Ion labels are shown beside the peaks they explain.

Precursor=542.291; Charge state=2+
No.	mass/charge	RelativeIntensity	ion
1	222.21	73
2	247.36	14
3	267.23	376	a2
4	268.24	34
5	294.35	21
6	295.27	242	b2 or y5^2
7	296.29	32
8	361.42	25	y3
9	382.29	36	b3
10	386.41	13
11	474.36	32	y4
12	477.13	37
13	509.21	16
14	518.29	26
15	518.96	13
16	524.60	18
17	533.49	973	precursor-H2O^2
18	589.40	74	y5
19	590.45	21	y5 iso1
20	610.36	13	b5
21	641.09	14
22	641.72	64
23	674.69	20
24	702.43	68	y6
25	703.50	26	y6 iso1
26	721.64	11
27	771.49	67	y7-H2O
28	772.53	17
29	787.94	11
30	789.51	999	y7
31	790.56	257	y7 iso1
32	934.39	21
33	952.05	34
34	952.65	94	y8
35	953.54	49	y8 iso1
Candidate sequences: {"MYSLDLTLK": "99%"}
Elemental formula: C49H82N10O15S
Theoretical neutral mass: 1082.5682 Da
Bonds covered: 6 of 8
Protein: UPF0367 protein SYNPCC7002_A0153 (SYNPCC7002_A0153, B1XM20)
Measured neutral mass: 1082.567 Da
Residues whose order the peaks leave open: T7-K9

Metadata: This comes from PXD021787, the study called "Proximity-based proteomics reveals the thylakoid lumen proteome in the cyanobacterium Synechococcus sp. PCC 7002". Species in the dataset: Synechococcus sp. and Picosynechococcus sp. PCC 7002. Experimental condition: strain: PCC 7002; material: cells; medium: A+ medium, 37 °C, continuous light; treatment: biotin-phenol 2.5 mM 30 min then H2O2 10 mM 1 min (APEX2 labelling); extract: streptavidin enrichment of biotinylated proteins, on-bead trypsin digest. Peptides were generated by digestion with trypsin. Data acquired on Q Exactive HF-X. Low-resolution MS/MS; allow 0.5 m/z on fragment masses.